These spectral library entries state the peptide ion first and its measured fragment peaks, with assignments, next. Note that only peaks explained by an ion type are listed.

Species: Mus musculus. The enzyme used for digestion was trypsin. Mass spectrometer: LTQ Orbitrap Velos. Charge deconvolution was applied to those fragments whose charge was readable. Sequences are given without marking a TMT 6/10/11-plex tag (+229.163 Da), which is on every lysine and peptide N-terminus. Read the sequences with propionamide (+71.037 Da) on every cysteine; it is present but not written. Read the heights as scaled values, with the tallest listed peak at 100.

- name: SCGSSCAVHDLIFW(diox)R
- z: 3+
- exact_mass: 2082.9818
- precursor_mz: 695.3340
1. [110.071, 62] (imm H)
2. [175.119, 7] (y(1))
3. [229.118, 2] (int. DL)
4. [230.171, 5] (whole tag)
5. [237.135, 3] (int. VH)
6. [253.093, 13] (int. HD)
7. [317.200, 2] (b(1))
8. [352.163, 2] (int. VHD)
9. [376.162, 11] (y(2)-17)
10. [393.191, 3] (y(2))
11. [479.262, 2] (int. HDLI)
12. [523.227, 4] (y(3)-17)
13. [540.259, 13] (y(3))
14. [548.273, 3] (b(3))
15. [559.300, 2] (y(8)^2)
16. [602.281, 6] (b(9)^2)
17. [635.304, 13] (b(4))
18. [653.342, 20] (y(4))
19. [704.326, 6] (b(5)-18)
20. [722.337, 21] (b(5))
21. [766.426, 38] (y(5))
22. [772.872, 4] (b(12)^2)
23. [846.406, 2] (b(13)^2)
24. [868.382, 3] (a(6))
25. [881.453, 75] (y(6))
26. [896.381, 17] (b(6))
27. [939.423, 7] (a(7))
28. [967.418, 48] (b(7))
29. [1018.511, 100] (y(7))
30. [1066.489, 51] (b(8))
31. [1117.578, 10] (y(8))
32. [1188.617, 5] (y(9))
33. [1318.573, 25] (b(10))
34. [1431.660, 9] (b(11))
35. [2083.988, 75] (parent)
END
Confidence: strong, 90%